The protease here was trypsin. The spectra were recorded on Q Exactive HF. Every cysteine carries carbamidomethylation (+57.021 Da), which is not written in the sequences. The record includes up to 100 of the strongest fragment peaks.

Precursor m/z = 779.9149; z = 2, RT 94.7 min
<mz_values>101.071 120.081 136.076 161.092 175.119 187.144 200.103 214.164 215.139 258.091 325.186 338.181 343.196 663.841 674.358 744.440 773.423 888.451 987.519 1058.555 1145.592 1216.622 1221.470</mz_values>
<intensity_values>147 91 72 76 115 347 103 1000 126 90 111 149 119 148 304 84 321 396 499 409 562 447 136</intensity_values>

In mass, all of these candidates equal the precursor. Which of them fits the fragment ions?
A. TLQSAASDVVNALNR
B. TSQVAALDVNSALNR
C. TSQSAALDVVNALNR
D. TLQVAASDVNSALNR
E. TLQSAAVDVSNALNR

Answer: E

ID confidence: 98%
Assignments:
101.07: Imm-Q
175.12: y1
187.14: a2
215.14: b2
325.19: b3-H2O
343.20: b3
663.84: y13-H2O²⁺
674.36: y6
773.42: y7
888.45: y8
987.52: y9
1058.56: y10
1216.62: y12